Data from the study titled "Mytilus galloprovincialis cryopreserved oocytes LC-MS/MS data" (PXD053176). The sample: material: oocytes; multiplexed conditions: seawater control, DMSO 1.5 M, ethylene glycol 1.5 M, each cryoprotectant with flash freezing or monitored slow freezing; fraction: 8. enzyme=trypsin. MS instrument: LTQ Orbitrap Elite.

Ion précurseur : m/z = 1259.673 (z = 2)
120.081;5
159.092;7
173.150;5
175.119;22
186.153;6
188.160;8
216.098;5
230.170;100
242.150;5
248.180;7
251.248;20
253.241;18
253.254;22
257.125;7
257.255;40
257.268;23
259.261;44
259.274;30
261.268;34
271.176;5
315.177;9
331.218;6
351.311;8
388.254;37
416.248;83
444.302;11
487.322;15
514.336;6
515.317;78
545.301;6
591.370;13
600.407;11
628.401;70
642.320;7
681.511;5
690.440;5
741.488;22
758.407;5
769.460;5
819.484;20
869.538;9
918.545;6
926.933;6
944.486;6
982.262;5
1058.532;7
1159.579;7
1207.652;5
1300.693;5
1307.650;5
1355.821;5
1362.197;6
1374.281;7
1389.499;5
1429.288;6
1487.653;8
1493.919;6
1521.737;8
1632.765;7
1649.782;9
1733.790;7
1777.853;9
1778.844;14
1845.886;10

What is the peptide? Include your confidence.
[+229.1629]-WVLIQQNTFTNWVNEQLR
Posterior probability: 0.99
Not ruled out: none found

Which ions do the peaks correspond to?
230.170 whole tag, 416.248 b1, 515.317 b2, 628.401 b3, 388.254 a1, 175.119 y1, 741.488 b4, 487.322 a2, 1778.844 y14+i, 600.407 a3, 1777.853 y14, 869.538 b5, 1649.782 y13, 1521.737 y12, 1632.765 y13-NH3, 159.092 imm. W, 1058.532 y8, 257.125 internal QQ, 1159.579 y9, 642.320 y5-NH3, 944.486 y7, 545.301 y4, 216.098 internal NT, 242.150 internal IQ, 758.407 y6, 271.176 y2-NH3, 120.081 imm. F